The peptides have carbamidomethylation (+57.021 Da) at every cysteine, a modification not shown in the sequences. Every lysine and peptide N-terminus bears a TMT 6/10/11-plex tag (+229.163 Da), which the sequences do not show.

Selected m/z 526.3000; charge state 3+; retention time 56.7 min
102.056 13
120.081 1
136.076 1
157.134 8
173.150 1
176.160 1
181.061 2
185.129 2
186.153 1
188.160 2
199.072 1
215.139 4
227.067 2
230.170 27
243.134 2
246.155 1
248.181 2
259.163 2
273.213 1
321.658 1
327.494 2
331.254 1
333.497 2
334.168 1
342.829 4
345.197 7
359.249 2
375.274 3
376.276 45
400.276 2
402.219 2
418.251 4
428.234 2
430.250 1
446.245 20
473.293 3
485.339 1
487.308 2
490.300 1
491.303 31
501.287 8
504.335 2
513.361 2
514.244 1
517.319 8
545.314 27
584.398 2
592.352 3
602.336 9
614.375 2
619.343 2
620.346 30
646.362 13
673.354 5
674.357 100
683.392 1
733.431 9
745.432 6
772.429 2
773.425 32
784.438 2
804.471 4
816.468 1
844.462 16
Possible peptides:
* DTVEVALEDK (very high, 99%)
PTMs: only the fixed ones; Molecular formula: C63[13C]8H119N13[15N]2O24; Calculated mass: 1575.8761 Da; Precursor error: +1.3 ppm; Explained intensity: 86%; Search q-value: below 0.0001; Organism: Mus musculus
Assignments:
376.28 → y1 +K
491.30 → y2 +D
246.16 → y2++
620.35 → y3 +E
733.43 → y4 +L
804.47 → y5 +A
345.20 → b1 +D
446.25 → b2 +T
545.31 → b3 +V
674.36 → b4 +E
773.43 → b5 +V
844.46 → b6 +A
359.25 → y1-NH3
473.29 → y2-H2O
602.34 → y3-H2O
428.23 → b2-H2O
418.25 → a2
517.32 → a3
646.36 → a4
745.43 → a5
816.47 → a6
157.13 → internal AL-CO
185.13 → internal AL
215.14 → internal LE-CO
243.13 → internal LE
102.06 → immonium E
230.17 → tag ion

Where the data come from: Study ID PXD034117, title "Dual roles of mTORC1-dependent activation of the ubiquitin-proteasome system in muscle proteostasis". The sample was prepared from Mus musculus. Recorded for this sample: material: skeletal muscle. Protein digestion was performed with trypsin. Data acquired on Q Exactive HF.